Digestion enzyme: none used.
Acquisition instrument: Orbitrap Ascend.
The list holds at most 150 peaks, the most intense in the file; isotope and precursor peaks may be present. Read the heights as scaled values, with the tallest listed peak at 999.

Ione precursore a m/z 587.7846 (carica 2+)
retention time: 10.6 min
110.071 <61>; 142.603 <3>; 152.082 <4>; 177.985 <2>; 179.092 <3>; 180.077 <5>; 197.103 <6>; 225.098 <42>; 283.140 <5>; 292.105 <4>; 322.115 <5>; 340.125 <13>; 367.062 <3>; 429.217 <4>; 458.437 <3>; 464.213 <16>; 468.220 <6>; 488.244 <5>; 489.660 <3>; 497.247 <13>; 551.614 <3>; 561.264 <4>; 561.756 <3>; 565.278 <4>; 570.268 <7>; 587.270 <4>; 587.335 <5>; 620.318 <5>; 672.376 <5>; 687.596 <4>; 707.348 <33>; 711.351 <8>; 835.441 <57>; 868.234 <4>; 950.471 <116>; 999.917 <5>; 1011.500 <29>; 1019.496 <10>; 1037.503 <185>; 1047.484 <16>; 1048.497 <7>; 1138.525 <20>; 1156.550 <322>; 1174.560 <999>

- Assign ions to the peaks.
  464.213 [y4+] | 620.318 [y5+ +R] | 707.348 [y6+ +S] | 835.441 [y7+ +K] | 950.471 [y8+ +D] | 1037.503 [y9+ +S] | 225.098 [b2+ +HS] | 340.125 [b3+ +D] | 468.220 [b4+ +K] | 711.351 [b6+ +SR] | 497.247 [b9++ +PGQ] | 1019.496 [y9-H2O+] | 322.115 [b3-H2O+] | 488.244 [b9-H2O++] | 197.103 [a2+] | 1174.560 [precursor+] | 283.140 [int(PGQ)] | 110.071 [imm. H]

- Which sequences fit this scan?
  HSDKSRPGQY
P(correct): 99%
Close rivals: nothing close

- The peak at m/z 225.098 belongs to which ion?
  m/z 225.098 is identified as b2+, representing the first 2 residues (HS), charge 1+.

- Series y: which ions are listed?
  y4, y5, y6, y7, y8 and y9.

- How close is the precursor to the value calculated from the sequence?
  Against the calculated m/z of 587.7836, the error is +1.7 ppm.

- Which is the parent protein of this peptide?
  Na(+)/H(+) exchange regulatory cofactor NHE-RF2 (NHERF2, Q15599), residues 166 to 175.